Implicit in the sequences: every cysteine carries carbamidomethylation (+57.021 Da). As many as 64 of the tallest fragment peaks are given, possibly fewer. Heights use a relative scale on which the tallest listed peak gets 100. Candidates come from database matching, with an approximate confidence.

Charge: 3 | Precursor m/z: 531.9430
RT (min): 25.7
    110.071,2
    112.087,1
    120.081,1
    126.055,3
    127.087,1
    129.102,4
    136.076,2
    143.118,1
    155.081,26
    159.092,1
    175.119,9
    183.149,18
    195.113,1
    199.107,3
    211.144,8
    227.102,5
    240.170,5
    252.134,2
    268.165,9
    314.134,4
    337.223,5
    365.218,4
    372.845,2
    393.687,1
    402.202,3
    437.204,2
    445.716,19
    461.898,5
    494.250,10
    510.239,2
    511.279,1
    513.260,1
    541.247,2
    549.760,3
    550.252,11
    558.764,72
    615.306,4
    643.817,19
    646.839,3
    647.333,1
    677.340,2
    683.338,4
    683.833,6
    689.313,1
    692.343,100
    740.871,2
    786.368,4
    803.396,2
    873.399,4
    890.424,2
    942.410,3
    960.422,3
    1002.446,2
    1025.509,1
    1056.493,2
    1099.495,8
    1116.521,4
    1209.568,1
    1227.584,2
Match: LPPGIPESPSCQRR - high, 99%
Modified residues: only the fixed ones; Molecular formula: C67H112N22O21S; Precursor error: -1.3 ppm; Matched intensity: 90%; Observed mass: 1592.807 Da; Order not shown by the fragments: P9-R13
Ions assigned: Imm-R-NH3 at 112.09, internal PG-CO at 127.09, internal PG at 155.08, y1+ at 175.12, a2+ at 183.15, internal PP at 195.11, internal PE-CO at 199.11, b2+ at 211.14, internal PE at 227.10, internal PPG at 252.13, internal PGI at 268.17, internal PES at 314.13, a4+ at 337.22, b4+ at 365.22, y6-NH3++ at 393.69, y6++ at 402.20, y7-NH3++ at 437.20, y7++ at 445.72, y12+++ at 461.90, y13+++ at 494.25, y8++ at 510.24, y9-H2O++ at 549.76, y9-NH3++ at 550.25, y9++ at 558.76, y10++ at 615.31, y11++ at 643.82, y12-H2O++ at 683.34, y12-NH3++ at 683.83, y5-NH3+ at 689.31, y12++ at 692.34, y13++ at 740.87, y6-NH3+ at 786.37, y6+ at 803.40, y7-NH3+ at 873.40, y7+ at 890.42, y8-NH3+ at 1002.45, y9-NH3+ at 1099.50, y9+ at 1116.52

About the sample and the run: Sample details: run type: standard. MS2 fragmentation method: HCD. The sample consists of synthetic peptides.